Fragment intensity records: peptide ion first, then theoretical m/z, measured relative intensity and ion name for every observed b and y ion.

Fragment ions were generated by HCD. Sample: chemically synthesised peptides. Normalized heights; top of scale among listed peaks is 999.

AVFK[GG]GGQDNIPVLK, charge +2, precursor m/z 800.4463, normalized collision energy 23
| 147.113 | 110 | y1
| 171.113 | 50 | b2
| 260.197 | 120 | y2
| 318.181 | 40 | b3
| 359.265 | 20 | y3
| 456.318 | 929 | y4
| 560.319 | 290 | b4
| 569.402 | 30 | y5
| 617.341 | 90 | b5
| 641.859 | 390 | y11²⁺
| 670.852 | 40 | b12²⁺
| 674.362 | 30 | b6
| 683.445 | 70 | y6
| 715.394 | 999 | y12²⁺
| 727.394 | 60 | b13²⁺
| 764.928 | 40 | y13²⁺
| 798.472 | 70 | y7
| 802.421 | 50 | b7
| 917.448 | 40 | b8
| 926.531 | 40 | y8
| 983.552 | 160 | y9
| 1031.490 | 40 | b9
| 1040.573 | 719 | y10
| 1144.575 | 599 | b10
| 1241.627 | 20 | b11
| 1282.711 | 70 | y11
| 1340.696 | 80 | b12
| 1429.780 | 30 | y12
| 1453.780 | 50 | b13

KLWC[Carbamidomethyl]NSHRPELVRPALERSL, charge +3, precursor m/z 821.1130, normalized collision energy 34
| 110.071 | 119 | imm(H)
| 132.102 | 60 | y1
| 219.134 | 104 | y2
| 242.186 | 209 | b2
| 375.235 | 313 | y3
| 428.266 | 194 | b3
| 504.278 | 45 | y4
| 520.814 | 283 | y9²⁺
| 541.769 | 75 | b8²⁺
| 577.356 | 671 | y10²⁺
| 588.296 | 45 | b4
| 654.817 | 60 | b10²⁺
| 690.404 | 626 | y12²⁺
| 702.339 | 45 | b5
| 711.359 | 60 | b11²⁺
| 785.452 | 999 | y7
| 836.984 | 60 | y14²⁺
| 838.944 | 328 | b13²⁺
| 880.500 | 60 | y15²⁺
| 887.470 | 60 | b14²⁺
| 926.430 | 75 | b7
| 979.531 | 60 | b16²⁺
| 1017.537 | 89 | y17²⁺
| 1044.052 | 104 | b17²⁺
| 1082.531 | 75 | b8
| 1110.576 | 89 | y18²⁺
| 1308.627 | 89 | b10

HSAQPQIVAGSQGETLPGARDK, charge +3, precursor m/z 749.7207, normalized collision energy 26
| 147.113 | 83 | y1
| 225.098 | 250 | b2
| 322.180 | 166 | y6²⁺
| 325.156 | 83 | b6²⁺
| 381.698 | 250 | b7²⁺
| 424.194 | 416 | b4
| 431.233 | 250 | b8²⁺
| 495.262 | 83 | b10²⁺
| 522.278 | 166 | y10²⁺
| 631.318 | 166 | b13²⁺
| 643.352 | 999 | y6
| 649.305 | 166 | b6
| 658.334 | 83 | y13²⁺
| 693.852 | 166 | y14²⁺
| 743.386 | 250 | y15²⁺
| 756.436 | 83 | y7
| 762.389 | 416 | b7
| 857.484 | 166 | y8
| 861.458 | 333 | b8
| 912.484 | 583 | y18²⁺
| 932.495 | 166 | b9
| 1012.032 | 333 | y20²⁺
| 1043.548 | 333 | y10
| 1055.548 | 333 | y21²⁺
| 1315.660 | 250 | y13
| 1386.697 | 83 | y14

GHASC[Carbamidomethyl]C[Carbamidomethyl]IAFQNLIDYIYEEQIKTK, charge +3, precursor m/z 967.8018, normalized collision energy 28
| 147.113 | 90 | y1
| 195.088 | 619 | b2
| 248.160 | 230 | y2
| 266.125 | 340 | b3
| 353.157 | 100 | b4
| 376.255 | 300 | y3
| 429.173 | 130 | b8²⁺
| 489.340 | 160 | y4
| 502.707 | 110 | b9²⁺
| 513.187 | 90 | b5
| 519.777 | 90 | y8²⁺
| 566.737 | 90 | b10²⁺
| 576.319 | 70 | y9²⁺
| 617.398 | 150 | y5
| 623.758 | 430 | b11²⁺
| 657.851 | 90 | y10²⁺
| 673.218 | 110 | b6
| 680.300 | 679 | b12²⁺
| 715.364 | 60 | y11²⁺
| 736.842 | 80 | b13²⁺
| 746.441 | 230 | y6
| 771.906 | 130 | y12²⁺
| 786.302 | 400 | b7
| 794.356 | 140 | b14²⁺
| 857.339 | 719 | b8
| 875.483 | 380 | y7
| 875.887 | 80 | b15²⁺
| 885.470 | 60 | y14²⁺
| 949.499 | 70 | y15²⁺
| 1004.408 | 370 | b9
| 1023.033 | 90 | y16²⁺
| 1038.547 | 999 | y8
| 1058.552 | 90 | y17²⁺
| 1132.466 | 180 | b10
| 1151.631 | 450 | y9
| 1195.109 | 70 | y19²⁺
| 1246.509 | 250 | b11
| 1314.694 | 370 | y10
| 1318.640 | 60 | y21²⁺
| 1354.159 | 110 | y22²⁺
| 1359.593 | 200 | b12
| 1429.721 | 859 | y11
| 1472.677 | 70 | b13
| 1542.805 | 370 | y12
| 1587.704 | 60 | b14
| 1655.889 | 70 | y13
| 1769.932 | 70 | y14

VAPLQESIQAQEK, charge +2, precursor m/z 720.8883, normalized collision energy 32
| 147.113 | 80 | y1
| 171.113 | 130 | b2
| 268.166 | 120 | b3
| 276.155 | 120 | y2
| 381.250 | 20 | b4
| 404.214 | 110 | y3
| 475.251 | 330 | y4
| 509.308 | 20 | b5
| 530.767 | 80 | y9²⁺
| 587.309 | 60 | y10²⁺
| 603.310 | 280 | y5
| 635.836 | 999 | y11²⁺
| 638.351 | 10 | b6
| 671.354 | 160 | y12²⁺
| 716.394 | 180 | y6
| 803.426 | 480 | y7
| 932.468 | 699 | y8
| 1060.527 | 659 | y9
| 1173.611 | 280 | y10
| 1270.664 | 190 | y11

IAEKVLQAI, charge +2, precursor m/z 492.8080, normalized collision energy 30
| 132.102 | 999 | y1
| 185.128 | 769 | b2
| 203.139 | 879 | y2
| 314.171 | 140 | b3
| 331.198 | 170 | y3
| 336.226 | 60 | y6²⁺
| 391.742 | 220 | b7²⁺
| 427.261 | 170 | b8²⁺
| 442.266 | 140 | b4
| 444.282 | 80 | y4
| 541.334 | 490 | b5
| 654.419 | 340 | b6
| 671.445 | 260 | y6
| 782.477 | 629 | b7
| 800.488 | 669 | y7
| 853.514 | 500 | b8
| 871.525 | 709 | y8

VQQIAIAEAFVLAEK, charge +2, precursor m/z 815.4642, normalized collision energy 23
| 147.113 | 60 | y1
| 228.134 | 779 | b2
| 276.155 | 90 | y2
| 347.193 | 230 | y3
| 356.193 | 999 | b3
| 460.277 | 190 | y4
| 469.277 | 579 | b4
| 540.314 | 539 | b5
| 559.345 | 110 | y5
| 653.398 | 460 | b6
| 701.901 | 380 | y13²⁺
| 706.413 | 150 | y6
| 724.435 | 190 | b7
| 765.930 | 100 | y14²⁺
| 777.451 | 190 | y7
| 853.478 | 70 | b8
| 906.493 | 350 | y8
| 924.515 | 70 | b9
| 977.530 | 859 | y9
| 1071.583 | 40 | b10
| 1090.614 | 549 | y10
| 1161.651 | 829 | y11
| 1170.652 | 60 | b11
| 1274.735 | 310 | y12
| 1283.736 | 30 | b12
| 1354.773 | 20 | b13
| 1402.794 | 350 | y13